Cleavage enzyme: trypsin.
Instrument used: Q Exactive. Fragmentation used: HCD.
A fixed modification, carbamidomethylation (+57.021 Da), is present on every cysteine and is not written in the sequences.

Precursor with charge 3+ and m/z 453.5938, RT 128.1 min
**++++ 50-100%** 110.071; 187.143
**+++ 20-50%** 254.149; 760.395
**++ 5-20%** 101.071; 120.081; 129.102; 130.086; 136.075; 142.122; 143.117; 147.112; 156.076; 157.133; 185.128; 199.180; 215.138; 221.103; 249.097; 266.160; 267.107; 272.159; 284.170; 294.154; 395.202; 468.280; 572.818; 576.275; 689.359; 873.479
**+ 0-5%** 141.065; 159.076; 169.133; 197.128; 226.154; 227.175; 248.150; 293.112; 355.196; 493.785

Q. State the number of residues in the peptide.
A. 12 residues long.

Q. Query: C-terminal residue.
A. Lysine, symbol K.

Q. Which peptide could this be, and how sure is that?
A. TLGTLIALYEHK
P(correct): 99%

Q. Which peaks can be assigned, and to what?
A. 147.112 (y1+), 284.170 (y2+), 576.275 (y4+), 689.359 (y5+), 760.395 (y6+), 873.479 (y7+), 493.785 (y8++), 572.818 (y10++), 215.138 (b2+), 272.159 (b3+), 129.102 (y1-H2O+), 130.086 (y1-NH3+), 266.160 (y2-H2O+), 395.202 (y3-H2O+), 197.128 (b2-H2O+), 254.149 (b3-H2O+), 355.196 (b4-H2O+), 468.280 (b5-H2O+), 187.143 (a2+), 141.065 (int(GT-H2O)), 157.133 (int(IA-CO)), 159.076 (int(GT)), 185.128 (int(IA)), 199.180 (int(LI-CO)), 227.175 (int(LI)), 249.097 (int(EH-H2O)), 267.107 (int(EH)), 293.112 (int(YE)), 110.071 (immonium H), 136.075 (immonium Y)

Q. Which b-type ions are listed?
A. b2 and b3.